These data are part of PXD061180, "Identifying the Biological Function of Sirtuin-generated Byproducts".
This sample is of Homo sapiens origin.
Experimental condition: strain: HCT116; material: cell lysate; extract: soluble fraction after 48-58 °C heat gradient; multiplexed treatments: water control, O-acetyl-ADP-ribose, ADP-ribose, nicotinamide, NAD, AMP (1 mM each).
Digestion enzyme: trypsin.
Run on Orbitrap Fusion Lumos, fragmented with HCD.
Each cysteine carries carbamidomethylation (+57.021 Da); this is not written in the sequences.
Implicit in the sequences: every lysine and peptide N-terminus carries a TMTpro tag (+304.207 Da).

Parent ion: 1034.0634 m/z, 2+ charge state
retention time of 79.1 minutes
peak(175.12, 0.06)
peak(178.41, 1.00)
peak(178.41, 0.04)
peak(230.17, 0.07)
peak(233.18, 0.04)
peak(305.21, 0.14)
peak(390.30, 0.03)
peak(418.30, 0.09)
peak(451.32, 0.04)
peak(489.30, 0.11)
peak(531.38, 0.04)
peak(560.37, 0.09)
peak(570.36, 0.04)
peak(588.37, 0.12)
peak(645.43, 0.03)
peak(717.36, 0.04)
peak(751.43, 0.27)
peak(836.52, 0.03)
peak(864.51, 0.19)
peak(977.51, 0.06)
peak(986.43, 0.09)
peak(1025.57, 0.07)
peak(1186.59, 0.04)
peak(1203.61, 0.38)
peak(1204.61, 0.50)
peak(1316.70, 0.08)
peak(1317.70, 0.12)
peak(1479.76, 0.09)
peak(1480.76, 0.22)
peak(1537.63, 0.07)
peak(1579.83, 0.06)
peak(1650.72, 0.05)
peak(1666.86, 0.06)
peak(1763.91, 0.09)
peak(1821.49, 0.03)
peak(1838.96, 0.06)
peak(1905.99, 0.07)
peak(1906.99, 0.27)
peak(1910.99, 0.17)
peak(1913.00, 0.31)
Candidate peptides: {"PSVYIPEFIAANQSAR": "90%"}
Monoisotopic mass: 2066.1121 Da
Precursor error: +0.1 ppm
Explained intensity: 44%
Cleavages seen: 7 of 15
Measured neutral mass: 2066.112 Da
Residues the ladder does not order: P1-S2, P6-E7, F8-I9, A10-A15
Interpreted peaks:
* 175.12 = y1
* 305.21 = cleaved tag
* 489.30 = b2
* 560.37 = a3
* 570.36 = b3-H2O
* 588.37 = b3
* 717.36 = y7
* 751.43 = b4
* 836.52 = a5
* 864.51 = b5
* 977.51 = y9
* 1186.59 = y11-NH3
* 1203.61 = y11
* 1204.61 = y11 13C
* 1316.70 = y12
* 1317.70 = y12 13C
* 1479.76 = y13